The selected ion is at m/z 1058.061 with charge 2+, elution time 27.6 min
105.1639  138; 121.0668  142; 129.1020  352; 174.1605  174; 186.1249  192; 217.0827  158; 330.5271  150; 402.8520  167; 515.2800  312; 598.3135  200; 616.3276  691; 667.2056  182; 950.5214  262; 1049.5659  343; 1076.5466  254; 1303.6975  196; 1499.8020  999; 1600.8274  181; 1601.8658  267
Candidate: TDIGKTPVQVNEAAGFVVNR
Match confidence: good, 90%
Modified residues: none; Monoisotopic mass: 2114.1120 Da; Matched intensity: 66%; From protein: 3-hydroxybutyryl-CoA dehydrogenase (CPZ25_015205, A0A4P9CAI7); Position in protein: 167-186; Taxon: Eubacterium maltosivorans; Observed mass: 2114.107 Da; Specificity: one end was not made by the enzyme; Residues the ladder does not order: T1-D2, I3-K5, P7-V8, Q9-V10, N11-R20
Labelled peaks:
105.1639  138 (unassigned); 121.0668  142 (unassigned); 129.1020  352 (unassigned); 174.1605  174 (unassigned); 186.1249  192 (internal GK); 217.0827  158 (b2); 330.5271  150 (unassigned); 402.8520  167 (unassigned); 515.2800  312 (b5); 598.3135  200 (b6-H2O); 616.3276  691 (b6); 667.2056  182 (unassigned); 950.5214  262 (unassigned); 1049.5659  343 (parent-NH3²⁺); 1076.5466  254 (y10); 1303.6975  196 (y12); 1499.8020  999 (y14); 1600.8274  181 (y15); 1601.8658  267 (unassigned)

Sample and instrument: The origin of the sample is Eubacterium maltosivorans. Digestion: trypsin. Precursors were fragmented using HCD; instrument: Orbitrap Exploris 480.